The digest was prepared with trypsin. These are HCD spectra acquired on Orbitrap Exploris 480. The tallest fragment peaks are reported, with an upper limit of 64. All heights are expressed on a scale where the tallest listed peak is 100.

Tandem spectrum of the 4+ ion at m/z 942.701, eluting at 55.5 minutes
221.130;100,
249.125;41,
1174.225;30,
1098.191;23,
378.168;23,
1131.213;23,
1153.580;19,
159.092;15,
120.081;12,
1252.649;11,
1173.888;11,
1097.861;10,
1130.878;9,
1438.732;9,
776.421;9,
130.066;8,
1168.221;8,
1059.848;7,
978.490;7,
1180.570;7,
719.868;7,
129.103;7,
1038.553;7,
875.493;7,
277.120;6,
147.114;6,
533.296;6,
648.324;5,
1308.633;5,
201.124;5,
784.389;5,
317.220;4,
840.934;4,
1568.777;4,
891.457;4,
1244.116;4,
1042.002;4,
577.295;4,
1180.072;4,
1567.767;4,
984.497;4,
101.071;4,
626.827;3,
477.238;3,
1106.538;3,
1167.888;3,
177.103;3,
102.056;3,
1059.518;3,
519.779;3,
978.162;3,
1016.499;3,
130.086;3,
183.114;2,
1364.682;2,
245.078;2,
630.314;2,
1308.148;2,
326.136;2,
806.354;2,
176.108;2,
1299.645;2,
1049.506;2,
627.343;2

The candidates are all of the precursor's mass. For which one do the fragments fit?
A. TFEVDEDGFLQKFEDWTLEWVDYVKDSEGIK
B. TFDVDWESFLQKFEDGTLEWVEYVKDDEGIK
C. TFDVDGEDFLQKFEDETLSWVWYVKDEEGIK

A: TFEVDEDGFLQKFEDWTLEWVDYVKDSEGIK.

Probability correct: 0.99
Marked peaks: 101.071 (imm Q), 102.056 (imm E), 120.081 (imm F), 129.103 (y1-H2O), 130.086 (y1-NH3), 147.114 (y1), 159.092 (imm W), 221.130 (a2), 245.078 (int DE), 249.125 (b2), 277.120 (int FE), 317.220 (y3), 378.168 (b3), 477.238 (b4), 519.779 (y9++), 533.296 (y5), 577.295 (y10++), 626.827 (y11++), 630.314 (y6-H2O), 648.324 (y6), 719.868 (y12++), 776.421 (y7), 784.389 (y13++), 840.934 (y14++), 875.493 (y8), 891.457 (y15++), 978.162 (y24+++), 978.490 (y24+++ M+1), 984.497 (y16++), 1016.499 (y25+++), 1038.553 (y9), 1042.002 (y17++), 1059.518 (y26+++), 1059.848 (y26+++ M+1), 1097.861 (y27+++), 1098.191 (y27+++ M+1), 1106.538 (y18++), 1130.878 (y28+++), 1131.213 (y28+++ M+1), 1153.580 (y10), 1173.888 (y29+++), 1174.225 (y29+++ M+1), 1180.072 (y19++), 1180.570 (y19++ M+1), 1244.116 (y20++), 1252.649 (y11), 1308.148 (y21++), 1364.682 (y22++), 1438.732 (y12), 1567.767 (y13), 1568.777 (y13 M+1)